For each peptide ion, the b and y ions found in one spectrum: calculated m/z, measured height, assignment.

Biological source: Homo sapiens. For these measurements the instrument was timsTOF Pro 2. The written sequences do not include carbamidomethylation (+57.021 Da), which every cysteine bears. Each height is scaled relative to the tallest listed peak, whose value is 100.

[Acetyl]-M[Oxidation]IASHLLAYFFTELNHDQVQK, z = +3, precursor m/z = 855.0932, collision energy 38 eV
303.137:58 "b2"; 377.696:66 "y6++"; 461.206:55 "b4"; 502.298:10 "y4"; 555.781:85 "y9++"
598.265:36 "b5"; 617.325:36 "y5"; 676.839:81 "b11++"; 711.349:71 "b6"; 754.384:53 "y6"
824.433:46 "b7"; 868.427:18 "y7"; 895.471:35 "b8"; 926.965:100 "y15++"; 973.977:50 "b16++"
983.507:52 "y16++"; 1052.036:65 "y17++"; 1058.534:93 "b9"; 1095.520:58 "b18++"; 1095.553:9 "y18++"
1131.071:84 "y19++"; 1145.054:76 "b19++"; 1209.083:55 "b20++"; 1211.601:25 "y10"

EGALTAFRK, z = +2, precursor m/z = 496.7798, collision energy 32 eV
303.214:22 "y2"; 450.282:40 "y3"; 521.319:70 "y4"; 622.367:100 "y5"; 735.451:34 "y6"
806.488:22 "y7"; 863.510:10 "y8"

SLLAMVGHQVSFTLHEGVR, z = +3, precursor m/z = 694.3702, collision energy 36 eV
314.207:23 "b3"; 331.209:57 "y3"; 385.245:52 "b4"; 460.251:40 "y4"; 469.250:33 "b9++"
516.285:19 "b5"; 572.809:75 "y10++"; 597.310:40 "y5"; 636.838:55 "y11++"; 686.358:64 "b13++"
705.368:95 "y12++"; 710.394:45 "y6"; 733.879:54 "y13++"; 783.413:37 "y14++"; 811.430:52 "b15++"
811.442:69 "y7"; 848.933:50 "y15++"; 884.452:57 "y16++"; 940.994:100 "y17++"; 958.510:37 "y8"
1045.542:83 "y9"; 1123.593:41 "b11"; 1144.611:45 "y10"; 1272.670:27 "y11"

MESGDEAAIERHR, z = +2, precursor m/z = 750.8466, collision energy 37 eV
312.178:100 "y2"; 405.144:26 "b4"; 520.171:64 "b5"; 649.213:42 "b6"; 710.406:35 "y5"
852.480:74 "y7"; 981.522:27 "y8"; 1096.549:24 "y9"; 1189.515:33 "b11"; 1326.574:20 "b12"

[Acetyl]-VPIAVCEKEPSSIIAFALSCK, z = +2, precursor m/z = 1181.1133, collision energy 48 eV
682.359:61 "b6"; 796.402:61 "y7"; 811.402:51 "b7"; 939.497:86 "b8"; 1165.592:100 "b10"
1196.634:28 "y11"; 1293.687:59 "y12"; 1422.730:72 "y13"

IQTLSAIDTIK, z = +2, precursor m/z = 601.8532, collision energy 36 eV
260.197:38 "y2"; 343.198:26 "b3"; 361.245:58 "y3"; 476.271:91 "y4"; 543.314:44 "b5"
589.356:38 "y5"; 660.393:71 "y6"; 747.425:100 "y7"; 842.462:28 "b8"; 860.509:61 "y8"
943.509:44 "b9"; 961.556:29 "y9"; 1089.615:23 "y10"

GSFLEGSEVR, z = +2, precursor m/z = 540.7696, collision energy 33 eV
274.187:18 "y2"; 405.213:25 "b4"; 490.262:27 "y4"; 547.283:57 "y5"; 676.326:100 "y6"
678.309:10 "b7"; 789.410:23 "y7"; 936.479:9 "y8"

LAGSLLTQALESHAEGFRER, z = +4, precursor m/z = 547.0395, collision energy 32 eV
242.150:93 "b3"; 304.162:51 "y2"; 501.249:65 "y8++"; 544.765:88 "y9++"; 555.350:53 "b6"
607.331:39 "y4"; 609.286:52 "y10++"; 664.353:18 "y5"; 665.829:100 "y11++"; 701.347:58 "y12++"
765.376:53 "y13++"; 793.395:52 "y6"; 815.900:18 "y14++"; 864.432:40 "y7"; 872.442:30 "y15++"
1088.523:53 "y9"

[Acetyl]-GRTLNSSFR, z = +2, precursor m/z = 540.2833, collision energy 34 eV
470.272:39 "b4"; 610.294:82 "y5"; 723.378:98 "y6"; 824.426:15 "y7"; 905.448:100 "b8"

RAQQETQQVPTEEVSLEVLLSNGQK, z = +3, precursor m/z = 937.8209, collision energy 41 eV
446.236:34 "y4"; 485.739:57 "b8++"; 533.268:29 "y5"; 535.273:63 "b9++"; 613.305:35 "b5"
634.323:38 "b11++"; 646.352:69 "y6"; 714.353:21 "b6"; 759.436:32 "y7"; 842.411:27 "b7"
856.416:100 "b15++"; 871.962:47 "y16++"; 921.496:28 "y17++"; 970.470:16 "b8"; 985.526:14 "y18++"
987.547:34 "y9"; 1069.538:74 "b9"; 1100.631:28 "y10"; 1187.663:16 "y11"; 1240.635:37 "b22++"